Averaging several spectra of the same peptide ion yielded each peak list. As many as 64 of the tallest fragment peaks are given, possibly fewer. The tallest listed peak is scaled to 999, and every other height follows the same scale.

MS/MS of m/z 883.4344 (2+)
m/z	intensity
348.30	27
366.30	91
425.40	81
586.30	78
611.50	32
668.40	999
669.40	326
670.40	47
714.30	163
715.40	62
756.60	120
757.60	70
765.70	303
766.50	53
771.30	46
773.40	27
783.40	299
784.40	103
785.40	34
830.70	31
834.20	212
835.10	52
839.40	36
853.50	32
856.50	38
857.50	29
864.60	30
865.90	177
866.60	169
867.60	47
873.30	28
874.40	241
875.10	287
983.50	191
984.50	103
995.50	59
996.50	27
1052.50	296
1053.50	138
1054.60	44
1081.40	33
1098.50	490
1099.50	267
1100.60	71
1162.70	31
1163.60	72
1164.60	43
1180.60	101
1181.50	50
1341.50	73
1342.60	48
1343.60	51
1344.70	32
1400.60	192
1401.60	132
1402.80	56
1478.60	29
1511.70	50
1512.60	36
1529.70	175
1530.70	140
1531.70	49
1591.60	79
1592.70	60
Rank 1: VHEGYQGLVDGGEHIR
Assignment confidence: secure
Mods: none
Intensity explained: 82%
Bond coverage: 12 of 15
From protein: ATP-dependent 6-phosphofructokinase, muscle type (Pfkm, P47858)
Position in protein: 51-66
Organism: Rattus norvegicus
Residues whose order the peaks leave open: L8-V9, G11-E13
Peak assignments:
348.30  b(3)-H2O
366.30  b(3)
425.40  y(3)
586.30  b(5)
668.40  y(6)
669.40  y(6)+i
714.30  b(6)
715.40  b(6)+i
756.60  y(14)-H2O^2
765.70  y(14)^2
771.30  b(7)
783.40  y(7)
784.40  y(7)+i
834.20  y(15)^2
856.50  a(8)
874.40  precursor-H2O^2
983.50  b(9)
984.50  b(9)+i
995.50  y(9)
996.50  y(9)+i
1052.50  y(10)
1053.50  y(10)+i
1081.40  b(10)-NH3
1098.50  b(10)
1099.50  b(10)+i
1162.70  y(11)-H2O
1163.60  y(11)-NH3
1164.60  y(11)-NH3+i
1180.60  y(11)
1181.50  y(11)+i
1341.50  b(13)
1342.60  b(13)+i
1343.60  y(12)
1344.70  y(12)+i
1400.60  y(13)
1401.60  y(13)+i
1478.60  b(14)
1511.70  y(14)-H2O
1512.60  y(14)-H2O+i
1529.70  y(14)
1530.70  y(14)+i
1591.60  b(15)
1592.70  b(15)+i

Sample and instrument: Taxonomy: Rattus norvegicus. How were the ions fragmented? By CID. Expect fragment mass errors of up to 0.5 m/z.